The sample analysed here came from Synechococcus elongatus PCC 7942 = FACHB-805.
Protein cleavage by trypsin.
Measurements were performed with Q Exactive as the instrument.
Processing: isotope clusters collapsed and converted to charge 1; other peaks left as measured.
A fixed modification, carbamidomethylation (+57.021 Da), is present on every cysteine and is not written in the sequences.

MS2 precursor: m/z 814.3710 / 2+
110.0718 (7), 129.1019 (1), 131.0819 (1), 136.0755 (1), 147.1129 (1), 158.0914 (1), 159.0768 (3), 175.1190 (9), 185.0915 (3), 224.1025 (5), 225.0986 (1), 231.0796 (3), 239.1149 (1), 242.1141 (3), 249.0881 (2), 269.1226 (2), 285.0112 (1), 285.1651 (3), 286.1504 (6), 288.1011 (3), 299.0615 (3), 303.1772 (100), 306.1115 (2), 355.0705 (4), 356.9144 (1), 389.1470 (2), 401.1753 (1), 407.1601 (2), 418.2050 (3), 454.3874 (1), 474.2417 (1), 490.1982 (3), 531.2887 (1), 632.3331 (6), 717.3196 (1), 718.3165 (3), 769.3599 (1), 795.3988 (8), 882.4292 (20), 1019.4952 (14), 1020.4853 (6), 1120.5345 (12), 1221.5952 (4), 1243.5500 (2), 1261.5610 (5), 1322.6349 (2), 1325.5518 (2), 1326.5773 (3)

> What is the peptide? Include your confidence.
GTM(ox)TTTHSYTLDQR
Reliability: near certain

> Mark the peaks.
y1 at 175.1190, y2 at 303.1772, y3 at 418.2050, y4 at 531.2887, y5 at 632.3331, y6 at 795.3988, y7 at 882.4292, y8 at 1019.4952, y9 at 1120.5345, y10 at 1221.5952, y11 at 1322.6349, b2 at 159.0768, b3 at 306.1115, b4 at 407.1601, y1-NH3 at 158.0914, y2-H2O at 285.1651, y2-NH3 at 286.1504, y3-NH3 at 401.1753, b3-CH4SO at 242.1141, b3-H2O at 288.1011, b4-H2O at 389.1470, b5-H2O at 490.1982, b13-H2O 2+ at 718.3165, a2 at 131.0819, int(HS) at 225.0986, int(TM(ox)-H2O) at 231.0796, int(TH) at 239.1149, int(TM(ox)) at 249.0881, H immonium at 110.0718, Y immonium at 136.0755

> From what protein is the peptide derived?
Glyceraldehyde-3-phosphate dehydrogenase (gap2, Q9R6W2), residues 176 to 189; it is shared, with other genes numbering 1.

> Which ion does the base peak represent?
The signal at m/z 303.1772 is annotated y2: the last 2 residues (QR), charge 1+.

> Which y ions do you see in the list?
y1, y2, y3, y4, y5, y6, y7, y8, y9, y10 and y11.

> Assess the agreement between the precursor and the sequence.
Theoretical m/z 814.3727; mass error -2.0 ppm.